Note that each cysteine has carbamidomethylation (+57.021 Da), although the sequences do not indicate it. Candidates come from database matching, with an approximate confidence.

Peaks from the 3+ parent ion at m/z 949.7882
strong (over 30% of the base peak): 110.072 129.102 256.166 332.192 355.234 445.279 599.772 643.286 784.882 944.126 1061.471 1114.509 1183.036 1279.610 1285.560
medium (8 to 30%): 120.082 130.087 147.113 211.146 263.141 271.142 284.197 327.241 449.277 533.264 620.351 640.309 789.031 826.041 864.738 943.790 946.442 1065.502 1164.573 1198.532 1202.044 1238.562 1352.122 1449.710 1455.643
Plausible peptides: {"AALVQHGCEVVDLGISHDEENELGQK": 0.99}
Elemental formula: C119H191N35O44S
Error: -2.7 ppm
Measured neutral mass: 2846.343 Da
Specificity: one end was not made by the enzyme
Fragment ions: 147.11 [y1]; 332.19 [y3]; 445.28 [y4]; 946.44 [y8]; 1061.47 [y9]; 1198.53 [y10]; 599.77 [y10 2+]; 1285.56 [y11]; 643.29 [y11 2+]; 784.88 [y14 2+]; 1114.51 [y20 2+]; 1183.04 [y21 2+]; 864.74 [y23 3+]; 256.17 [b3]; 355.23 [b4]; 620.35 [b6]; 1065.50 [b10]; 533.26 [b10 2+]; 1164.57 [b11]; 1279.61 [b12]; 640.31 [b12 2+]; 1449.71 [b14]; 1202.04 [b22 2+]; 129.10 [y1-H2O]; 130.09 [y1-NH3]; 1238.56 [y22-NH3 2+]; 327.24 [a4]; 943.79 [p-H2O 3+]; 284.20 [ALV internal]; 110.07 [Imm-H]; 944.13 [p-H2O 3+ M+1]

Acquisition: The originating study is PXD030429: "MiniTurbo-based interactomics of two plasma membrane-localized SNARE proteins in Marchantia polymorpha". The sample was prepared from Marchantia polymorpha. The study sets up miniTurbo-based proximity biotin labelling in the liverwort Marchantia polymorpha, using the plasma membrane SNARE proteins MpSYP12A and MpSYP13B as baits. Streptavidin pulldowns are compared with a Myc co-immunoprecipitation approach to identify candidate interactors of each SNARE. Digestion protease: trypsin. Instrument = Q Exactive; fragmentation = HCD.